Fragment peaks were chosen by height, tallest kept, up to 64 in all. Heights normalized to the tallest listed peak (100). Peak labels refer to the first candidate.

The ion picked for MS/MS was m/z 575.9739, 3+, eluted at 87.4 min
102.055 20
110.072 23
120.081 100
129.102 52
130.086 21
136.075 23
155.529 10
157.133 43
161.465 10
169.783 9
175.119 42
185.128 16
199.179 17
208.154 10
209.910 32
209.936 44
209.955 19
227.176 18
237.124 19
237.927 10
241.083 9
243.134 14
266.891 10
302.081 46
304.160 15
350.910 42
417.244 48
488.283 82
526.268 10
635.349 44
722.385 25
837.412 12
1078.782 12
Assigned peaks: 175.119 (y_1 +R); 304.160 (y_2 +E); 417.244 (y_3 +L); 488.283 (y_4 +A); 635.349 (y_5 +F); 722.385 (y_6 +S); 837.412 (y_7 +D); 157.133 (internal-AL-CO); 185.128 (internal-AL); 199.179 (internal-LL-CO); 227.176 (internal-LL); 243.134 (internal-LE); 102.055 (immonium E); 120.081 (immonium F); 136.075 (immonium Y)
Sequence: KYLLLEEDSFALER [very high, 99%]
Modified residues: none
Calculated mass: 1724.8985 Da
Intensity explained: 57%
Bonds covered: 7 of 13
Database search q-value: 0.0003
Neutral mass: 1724.900 Da
Order not shown by the fragments: K1-E7

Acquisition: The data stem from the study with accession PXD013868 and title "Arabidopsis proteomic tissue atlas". The sample was taken from Arabidopsis thaliana. Recorded for this sample: strain: Columbia-0; genotype: wild type. Peptides were produced with trypsin as the protease. Tandem mass spectra were obtained on Q Exactive HF by means of HCD fragmentation.